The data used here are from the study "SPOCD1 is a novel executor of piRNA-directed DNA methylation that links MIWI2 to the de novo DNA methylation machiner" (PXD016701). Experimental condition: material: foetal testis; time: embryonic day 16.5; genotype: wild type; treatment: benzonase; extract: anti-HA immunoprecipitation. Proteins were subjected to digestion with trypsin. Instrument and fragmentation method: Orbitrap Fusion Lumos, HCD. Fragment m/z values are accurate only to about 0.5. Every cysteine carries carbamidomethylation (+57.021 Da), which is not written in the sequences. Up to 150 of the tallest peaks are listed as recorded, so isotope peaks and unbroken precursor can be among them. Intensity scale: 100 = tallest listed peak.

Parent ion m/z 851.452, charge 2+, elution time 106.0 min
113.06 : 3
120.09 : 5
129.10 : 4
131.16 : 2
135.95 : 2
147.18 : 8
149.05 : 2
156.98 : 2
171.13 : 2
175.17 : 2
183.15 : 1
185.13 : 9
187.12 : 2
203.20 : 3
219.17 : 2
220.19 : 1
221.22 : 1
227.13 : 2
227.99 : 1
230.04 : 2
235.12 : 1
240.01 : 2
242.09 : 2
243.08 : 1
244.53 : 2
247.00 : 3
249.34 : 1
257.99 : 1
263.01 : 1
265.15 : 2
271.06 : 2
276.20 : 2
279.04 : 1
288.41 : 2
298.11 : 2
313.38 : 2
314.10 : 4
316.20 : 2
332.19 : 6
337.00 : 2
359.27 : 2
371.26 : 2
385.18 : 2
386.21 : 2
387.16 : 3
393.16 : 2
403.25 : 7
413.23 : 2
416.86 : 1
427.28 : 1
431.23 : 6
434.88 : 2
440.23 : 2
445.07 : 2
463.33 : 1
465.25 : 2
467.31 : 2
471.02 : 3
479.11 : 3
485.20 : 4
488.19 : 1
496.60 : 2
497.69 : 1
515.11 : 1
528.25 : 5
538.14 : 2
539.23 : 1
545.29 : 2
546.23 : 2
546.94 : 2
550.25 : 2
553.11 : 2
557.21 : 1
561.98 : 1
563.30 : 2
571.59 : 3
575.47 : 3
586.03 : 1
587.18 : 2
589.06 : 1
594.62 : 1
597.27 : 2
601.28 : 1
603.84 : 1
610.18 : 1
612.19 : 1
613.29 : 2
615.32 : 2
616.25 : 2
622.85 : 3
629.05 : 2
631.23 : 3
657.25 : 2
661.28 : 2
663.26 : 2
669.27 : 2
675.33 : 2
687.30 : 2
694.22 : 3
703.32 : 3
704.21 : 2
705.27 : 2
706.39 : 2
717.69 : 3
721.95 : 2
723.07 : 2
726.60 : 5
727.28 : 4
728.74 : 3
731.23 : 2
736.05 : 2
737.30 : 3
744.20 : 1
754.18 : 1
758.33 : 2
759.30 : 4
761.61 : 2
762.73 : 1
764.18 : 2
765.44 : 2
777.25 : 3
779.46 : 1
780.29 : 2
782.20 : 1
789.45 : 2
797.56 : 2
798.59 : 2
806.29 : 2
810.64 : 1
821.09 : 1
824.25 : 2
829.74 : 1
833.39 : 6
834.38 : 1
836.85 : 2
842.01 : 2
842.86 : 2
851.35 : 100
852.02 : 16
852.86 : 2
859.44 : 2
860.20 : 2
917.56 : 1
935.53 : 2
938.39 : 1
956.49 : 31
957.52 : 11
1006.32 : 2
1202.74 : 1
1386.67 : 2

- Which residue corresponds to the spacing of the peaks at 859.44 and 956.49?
  For a gap of 97.05, the match is proline (P), with residue mass 97.05.

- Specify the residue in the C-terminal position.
  That is arginine (R).

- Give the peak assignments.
  175.17 [y1], 387.16 [y3], 758.33 [y6], 859.44 [y7], 956.49 [y8], 479.11 [y8++], 528.25 [y9++], 1202.74 [y10], 694.22 [y12++], 759.30 [y13++], 185.13 [b2], 316.20 [b3], 413.23 [b4], 485.20 [y4-NH3], 298.11 [b3-H2O], 385.18 [a4], 120.09 [imm. F], 957.52 [y8 isotope]

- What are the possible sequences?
  IAMPSFVPTQQDVLR
How sure: 99%
Next best: none